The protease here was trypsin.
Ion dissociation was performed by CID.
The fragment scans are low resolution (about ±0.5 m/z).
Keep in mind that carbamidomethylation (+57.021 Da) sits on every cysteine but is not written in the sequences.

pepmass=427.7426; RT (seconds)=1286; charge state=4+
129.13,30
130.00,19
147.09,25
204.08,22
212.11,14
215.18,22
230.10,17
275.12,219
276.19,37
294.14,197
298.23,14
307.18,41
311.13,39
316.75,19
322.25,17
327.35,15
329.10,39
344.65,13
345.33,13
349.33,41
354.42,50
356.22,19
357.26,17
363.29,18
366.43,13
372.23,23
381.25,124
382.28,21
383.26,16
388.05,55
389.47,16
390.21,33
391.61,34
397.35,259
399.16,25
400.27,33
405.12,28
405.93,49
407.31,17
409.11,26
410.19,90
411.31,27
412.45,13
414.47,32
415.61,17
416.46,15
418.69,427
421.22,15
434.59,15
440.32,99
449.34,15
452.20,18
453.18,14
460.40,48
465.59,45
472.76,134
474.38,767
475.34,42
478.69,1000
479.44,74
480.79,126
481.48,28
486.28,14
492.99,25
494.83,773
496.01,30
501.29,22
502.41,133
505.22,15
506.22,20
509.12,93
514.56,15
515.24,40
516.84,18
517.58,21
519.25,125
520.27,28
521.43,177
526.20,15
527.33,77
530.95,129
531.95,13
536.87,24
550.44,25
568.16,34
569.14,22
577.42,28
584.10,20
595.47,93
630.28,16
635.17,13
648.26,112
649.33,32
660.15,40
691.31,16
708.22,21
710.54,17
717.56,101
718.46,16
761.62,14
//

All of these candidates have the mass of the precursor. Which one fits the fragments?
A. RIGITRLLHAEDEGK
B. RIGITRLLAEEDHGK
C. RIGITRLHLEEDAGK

C, sequence RIGITRLHLEEDAGK.

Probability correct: 0.99
Fragment assignments: 147.09: y1; 204.08: y2; 275.12: y3; 390.21: y4; 519.25: y5; 648.26: y6; 381.25: y7^2; 440.32: b4; 474.38: b8^2; 530.95: b9^2; 595.47: b10^2; 717.56: b12^2; 478.69: b12^3; 521.43: b14^3; 502.41: b13^3 or y5-17; 520.27: y5 13C; 649.33: y6 13C